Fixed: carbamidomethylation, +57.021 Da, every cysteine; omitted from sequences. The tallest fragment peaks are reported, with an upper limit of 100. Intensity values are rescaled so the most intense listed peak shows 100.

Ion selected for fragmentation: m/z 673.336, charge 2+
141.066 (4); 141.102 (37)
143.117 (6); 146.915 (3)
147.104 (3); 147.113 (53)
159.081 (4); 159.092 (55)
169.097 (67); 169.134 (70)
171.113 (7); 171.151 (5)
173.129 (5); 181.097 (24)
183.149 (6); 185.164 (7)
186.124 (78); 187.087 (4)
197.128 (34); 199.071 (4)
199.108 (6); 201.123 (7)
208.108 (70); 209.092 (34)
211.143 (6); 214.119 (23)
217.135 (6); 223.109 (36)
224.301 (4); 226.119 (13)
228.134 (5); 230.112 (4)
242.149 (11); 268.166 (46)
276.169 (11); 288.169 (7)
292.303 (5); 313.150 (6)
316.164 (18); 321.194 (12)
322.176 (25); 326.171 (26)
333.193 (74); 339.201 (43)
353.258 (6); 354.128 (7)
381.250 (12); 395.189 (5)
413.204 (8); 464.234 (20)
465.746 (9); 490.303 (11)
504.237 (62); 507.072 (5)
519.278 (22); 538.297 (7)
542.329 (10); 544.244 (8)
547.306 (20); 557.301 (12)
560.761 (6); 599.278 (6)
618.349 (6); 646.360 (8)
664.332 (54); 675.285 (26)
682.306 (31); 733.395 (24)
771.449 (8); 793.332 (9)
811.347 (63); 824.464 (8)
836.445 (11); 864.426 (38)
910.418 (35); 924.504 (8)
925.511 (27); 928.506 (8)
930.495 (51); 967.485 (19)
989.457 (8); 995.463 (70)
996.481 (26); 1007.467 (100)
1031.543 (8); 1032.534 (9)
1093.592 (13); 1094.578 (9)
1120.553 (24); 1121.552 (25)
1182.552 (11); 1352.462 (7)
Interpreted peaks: 147.11 = y1 | 159.09 = W immonium | 169.13 = int. PV-CO | 183.15 = int. PI-CO | 197.13 = int. PV | 208.11 = b2-H2O | 209.09 = b2-NH3 | 211.14 = int. PI | 226.12 = b2 | 316.16 = y2-NH3 | 321.19 = b3-H2O | 322.18 = b3-NH3 | 326.17 = int. PVE | 333.19 = y2 | 339.20 = b3 | 413.20 = int. PVES | 464.23 = y3 | 504.24 = y8^2 | 544.24 = int. PVESM | 646.36 = b6-H2O | 664.33 = parent-H2O^2 | 675.29 = int. PVESMM | 682.31 = y5 | 733.40 = b7-H2O | 793.33 = y6-H2O | 811.35 = y6 | 864.43 = b8-H2O | 910.42 = y7 | 989.46 = y8-H2O | 995.46 = b9-H2O | 1007.47 = y8 | 1120.55 = y9 | 1121.55 = y9 13C
Likeliest peptide: QPIPVESMMWK
Confidence: 99%
PTMs: none | Cleavages seen: 8 of 10 | From protein: dCTP deaminase (B9G79_07150, A0A1Z3N7C0) | Organism: Bdellovibrio bacteriovorus | Precursor neutral mass: 1344.657 Da | Residues the ladder does not order: Q1-P2, S7-M8
Looks chimeric with: NVPAVIYGAVTPTNVSVGEK (3+, m/z 672.37): 214.12 = b2 | 519.28 = y5 | 618.35 = y6 | 930.50 = y9 | 1031.54 = y10

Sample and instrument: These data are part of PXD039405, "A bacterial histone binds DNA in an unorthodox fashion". Sample details: organism: Bdellovibrio bacteriovorus; material: cells; extract: whole cell extract; method: Q Exactive, HCD, 120 min gradient. Proteolysis was carried out with trypsin. MS/MS fragmentation: HCD.